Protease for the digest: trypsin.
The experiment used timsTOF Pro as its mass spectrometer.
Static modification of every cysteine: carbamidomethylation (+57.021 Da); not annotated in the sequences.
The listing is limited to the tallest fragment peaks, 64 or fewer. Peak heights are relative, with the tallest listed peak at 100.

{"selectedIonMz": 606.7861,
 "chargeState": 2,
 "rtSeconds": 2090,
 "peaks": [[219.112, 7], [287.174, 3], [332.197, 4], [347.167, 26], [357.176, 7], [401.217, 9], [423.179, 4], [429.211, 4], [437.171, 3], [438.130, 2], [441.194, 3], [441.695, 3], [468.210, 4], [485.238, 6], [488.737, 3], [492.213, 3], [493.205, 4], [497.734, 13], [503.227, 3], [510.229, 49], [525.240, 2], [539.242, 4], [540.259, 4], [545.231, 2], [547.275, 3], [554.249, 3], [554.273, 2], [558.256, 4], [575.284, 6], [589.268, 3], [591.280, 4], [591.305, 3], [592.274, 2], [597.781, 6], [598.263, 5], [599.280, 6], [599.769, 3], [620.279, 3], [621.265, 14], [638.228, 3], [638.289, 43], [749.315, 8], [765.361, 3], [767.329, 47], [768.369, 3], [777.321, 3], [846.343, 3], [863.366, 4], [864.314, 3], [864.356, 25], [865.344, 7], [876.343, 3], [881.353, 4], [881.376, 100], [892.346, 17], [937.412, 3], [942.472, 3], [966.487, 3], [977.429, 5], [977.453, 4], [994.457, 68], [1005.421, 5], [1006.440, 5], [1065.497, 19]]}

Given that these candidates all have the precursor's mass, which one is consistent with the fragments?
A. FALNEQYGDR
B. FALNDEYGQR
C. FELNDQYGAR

Candidate A. For the b and y ions, the match counts are 12 for A, 8 for B and 1 for C.

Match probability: 99%
Assigned peaks:
y7+ 881.38
y8+ 994.46
y4+ 510.23
y6+ 767.33
y5+ 638.29
y3+ 347.17
y7-NH3+ 864.36
y9+ 1065.50
y5-NH3+ 621.27
y8++ 497.73
y6-H2O+ 749.32
int LNE 357.18
b2+ 219.11
b5+ 575.28
precursor-H2O++ 597.78
int LNEQ 485.24
y8-NH3+ 977.43
b3+ 332.20
y4-NH3+ 493.21
b4-NH3+ 429.21
b5-NH3+ 558.26
y7-H2O+ 863.37
y7++ isotope 441.70
y7++ 441.19
y5-H2O+ 620.28